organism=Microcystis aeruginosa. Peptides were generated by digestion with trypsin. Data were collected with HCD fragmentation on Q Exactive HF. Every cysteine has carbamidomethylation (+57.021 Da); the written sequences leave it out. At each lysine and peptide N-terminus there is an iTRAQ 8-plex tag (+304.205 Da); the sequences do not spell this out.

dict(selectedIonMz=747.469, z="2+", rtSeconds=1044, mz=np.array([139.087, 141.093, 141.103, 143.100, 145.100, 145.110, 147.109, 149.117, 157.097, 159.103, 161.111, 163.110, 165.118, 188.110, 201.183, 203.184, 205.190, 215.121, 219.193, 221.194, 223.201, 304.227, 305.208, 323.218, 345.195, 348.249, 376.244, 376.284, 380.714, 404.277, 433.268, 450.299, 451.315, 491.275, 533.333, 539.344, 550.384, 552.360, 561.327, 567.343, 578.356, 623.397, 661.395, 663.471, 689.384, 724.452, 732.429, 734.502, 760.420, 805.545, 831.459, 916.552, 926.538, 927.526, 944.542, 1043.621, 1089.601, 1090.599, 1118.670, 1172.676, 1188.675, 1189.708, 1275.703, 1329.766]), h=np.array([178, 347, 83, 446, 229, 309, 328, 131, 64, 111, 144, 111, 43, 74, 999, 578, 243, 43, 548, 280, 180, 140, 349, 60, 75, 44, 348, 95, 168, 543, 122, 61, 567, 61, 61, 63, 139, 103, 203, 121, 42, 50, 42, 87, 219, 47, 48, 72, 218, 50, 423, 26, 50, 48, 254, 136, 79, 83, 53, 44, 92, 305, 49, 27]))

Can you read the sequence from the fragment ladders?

Precursor m/z 747.469 at 2+ works out to 1492.923 Da neutral mass.

y series | from C-terminus | start H2O + H+ (19.018):
y1 451.315: +432.297 = K(+304.21)
y2 550.384: +99.069 = V
y3 663.471: +113.087 = L/I
y4 734.502: +71.031 = A
y5 805.545: +71.043 = A
y(n) 1118.670: +313.125 = a gap of unknown composition
From: last y ion; to: whole peptide (MH+); difference: 375.26 = A with the terminal +304.21

b ladder, read from the N-terminal end, beginning with a proton (1.007):
b1 376.244: +375.237 = A with the terminal +304.21
b2 433.268: +57.024 = G
b3 561.327: +128.059 = Q
b4 689.384: +128.057 = Q
b5 760.420: +71.036 = A
b6 831.459: +71.039 = A
b7 944.542: +113.083 = L/I
b8 1043.621: +99.079 = V
Step from the last b ion to MH+ less water: 432.30 = K(+304.21)

Match: AGQQAALVK, calculated mass 1492.919 Da. Telling L from I takes more than these masses.

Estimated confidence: 90%
Annotation:
305.208  whole tag
348.249  a1
376.244  b1
433.268  b2
451.315  y1
533.333  a3
550.384  y2
561.327  b3
663.471  y3
689.384  b4
732.429  a5
734.502  y4
760.420  b5
805.545  y5
831.459  b6
916.552  a7
926.538  b7-18
927.526  b7-17
944.542  b7
1043.621  b8
1118.670  y8